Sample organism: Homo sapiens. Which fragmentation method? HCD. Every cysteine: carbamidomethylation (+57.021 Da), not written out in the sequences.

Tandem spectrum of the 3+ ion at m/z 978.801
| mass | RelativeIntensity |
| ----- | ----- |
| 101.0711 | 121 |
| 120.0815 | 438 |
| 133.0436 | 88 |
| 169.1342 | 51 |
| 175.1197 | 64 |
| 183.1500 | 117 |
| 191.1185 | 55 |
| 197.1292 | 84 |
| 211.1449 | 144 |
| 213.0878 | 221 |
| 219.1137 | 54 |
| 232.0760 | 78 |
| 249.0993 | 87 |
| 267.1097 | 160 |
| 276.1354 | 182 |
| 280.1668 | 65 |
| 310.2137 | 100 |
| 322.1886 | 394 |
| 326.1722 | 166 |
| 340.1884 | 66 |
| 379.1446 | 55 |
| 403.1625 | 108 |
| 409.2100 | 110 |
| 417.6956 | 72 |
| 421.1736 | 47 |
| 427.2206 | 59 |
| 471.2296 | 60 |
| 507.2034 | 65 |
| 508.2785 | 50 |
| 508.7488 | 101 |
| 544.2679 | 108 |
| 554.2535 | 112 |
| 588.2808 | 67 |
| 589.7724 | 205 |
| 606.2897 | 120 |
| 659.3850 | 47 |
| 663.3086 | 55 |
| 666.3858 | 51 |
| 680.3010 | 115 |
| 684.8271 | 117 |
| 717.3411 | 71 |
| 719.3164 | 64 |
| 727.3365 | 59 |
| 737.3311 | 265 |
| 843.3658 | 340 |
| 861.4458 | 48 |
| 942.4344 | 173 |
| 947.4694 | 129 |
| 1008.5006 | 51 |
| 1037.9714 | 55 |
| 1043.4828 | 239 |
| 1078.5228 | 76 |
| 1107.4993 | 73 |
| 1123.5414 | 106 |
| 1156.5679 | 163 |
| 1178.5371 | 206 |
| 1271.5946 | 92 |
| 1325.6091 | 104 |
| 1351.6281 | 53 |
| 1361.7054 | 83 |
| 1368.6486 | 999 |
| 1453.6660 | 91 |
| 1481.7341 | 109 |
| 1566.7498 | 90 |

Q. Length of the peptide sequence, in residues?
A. It has 24 residues.

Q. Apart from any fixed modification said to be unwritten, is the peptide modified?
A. Nope.

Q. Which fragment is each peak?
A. 175.1197 y1 | 322.1886 y2 | 219.1137 y3^2+ | 680.3010 y5 | 843.3658 y6 | 942.4344 y7 | 1043.4828 y8 | 1156.5679 y9 | 1271.5946 y10 | 1368.6486 y11 | 684.8271 y11^2+ | 1481.7341 y12 | 267.1097 b2 | 606.2897 b5 | 737.3311 b6 | 417.6956 b7^2+ | 947.4694 b8 | 1107.4993 b9 | 554.2535 b9^2+ | 1178.5371 b10 | 589.7724 b10^2+ | 1325.6091 b11 | 663.3086 b11^2+ | 1453.6660 b12 | 727.3365 b12^2+ | 1566.7498 b13 | 1351.6281 y11-17 | 249.0993 b2-18 | 588.2808 b5-18 | 719.3164 b6-18 | 213.0878 internal PD | 232.0760 internal CA | 276.1354 internal FQ | 326.1722 internal LPD | 340.1884 internal PLE | 379.1446 internal CAF | 427.2206 internal PDLT | 471.2296 internal PLEM | 507.2034 internal CAFQ | 717.3411 internal PICAFQ | 101.0711 imm Q | 120.0815 imm F | 133.0436 imm C(cam)

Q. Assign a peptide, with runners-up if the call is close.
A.
1. EHPLEMPICAFQLPDLTVYNEDFR	99%
Probably co-isolated: IPVIENLGATLDQFDAIDFSDNEIRK/3 at m/z 978.50, with 211.1449 b2 | 310.2137 b3 | 659.3850 y5 | 666.3858 b6 | 861.4458 y7 | 1123.5414 y9